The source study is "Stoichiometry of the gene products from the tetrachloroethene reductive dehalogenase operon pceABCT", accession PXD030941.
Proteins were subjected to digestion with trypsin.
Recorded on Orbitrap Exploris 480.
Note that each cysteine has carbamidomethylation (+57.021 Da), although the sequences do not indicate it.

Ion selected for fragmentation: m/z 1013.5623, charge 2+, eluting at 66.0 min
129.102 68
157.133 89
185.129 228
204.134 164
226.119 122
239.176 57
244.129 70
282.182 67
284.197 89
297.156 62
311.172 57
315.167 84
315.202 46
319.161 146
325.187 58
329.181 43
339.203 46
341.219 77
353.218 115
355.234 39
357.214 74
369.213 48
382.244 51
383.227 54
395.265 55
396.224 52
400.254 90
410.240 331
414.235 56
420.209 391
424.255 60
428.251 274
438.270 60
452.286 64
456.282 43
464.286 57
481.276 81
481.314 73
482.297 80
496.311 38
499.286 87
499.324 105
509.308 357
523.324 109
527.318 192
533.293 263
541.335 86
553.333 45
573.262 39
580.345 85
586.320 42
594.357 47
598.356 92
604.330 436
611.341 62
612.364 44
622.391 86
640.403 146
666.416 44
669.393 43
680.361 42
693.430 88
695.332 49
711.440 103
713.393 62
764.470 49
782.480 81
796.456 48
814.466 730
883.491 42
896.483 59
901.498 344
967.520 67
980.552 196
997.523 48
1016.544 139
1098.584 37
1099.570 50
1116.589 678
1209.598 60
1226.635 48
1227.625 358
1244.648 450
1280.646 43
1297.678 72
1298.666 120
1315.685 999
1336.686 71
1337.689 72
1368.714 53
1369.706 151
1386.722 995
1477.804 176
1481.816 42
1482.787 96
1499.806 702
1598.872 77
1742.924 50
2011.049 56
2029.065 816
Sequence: ALVGSVLAAQTNSPIALTDGK - 99%
Formula: C88H152N24O30
Theoretical neutral mass: 2025.1106 Da
Precursor mass error: -0.3 ppm
Share of listed intensity explained: 73%
Bond coverage: 16 of 20
Peptide ends: one end was not made by the enzyme
Order taken from the database: A1-L2, T11-N12, P14-I15, G20-K21
Ion assignments: 204.134 is y2; 319.161 is y3; 420.209 is y4; 533.293 is y5; 604.330 is y6; 814.466 is y8; 901.498 is y9; 1116.589 is y11; 1244.648 is y12; 1315.685 is y13; 1386.722 is y14; 1499.806 is y15; 1598.872 is y16; 1742.924 is y18; 185.129 is b2; 284.197 is b3; 341.219 is b4; 428.251 is b5; 527.318 is b6; 640.403 is b7; 711.440 is b8; 782.480 is b9; 129.102 is y1-H2O; 586.320 is y6-H2O; 796.456 is y8-H2O; 883.491 is y9-H2O; 997.523 is y10-H2O; 1098.584 is y11-H2O; 1099.570 is y11-NH3; 1226.635 is y12-H2O; 1227.625 is y12-NH3; 1297.678 is y13-H2O; 1298.666 is y13-NH3; 1368.714 is y14-H2O; 1369.706 is y14-NH3; 1482.787 is y15-NH3; 410.240 is b5-H2O; 509.308 is b6-H2O; 622.391 is b7-H2O; 693.430 is b8-H2O; 764.470 is b9-H2O; 157.133 is a2; 400.254 is a5; 499.324 is a6; 226.119 is int. VGS-H2O; 244.129 is int. VGS; 282.182 is int. PIA; 355.234 is int. VLAA; 357.214 is int. LVGS; 369.213 is int. SPIA; 395.265 is int. PIAL; 496.311 is int. PIALT; 611.341 is int. PIALTD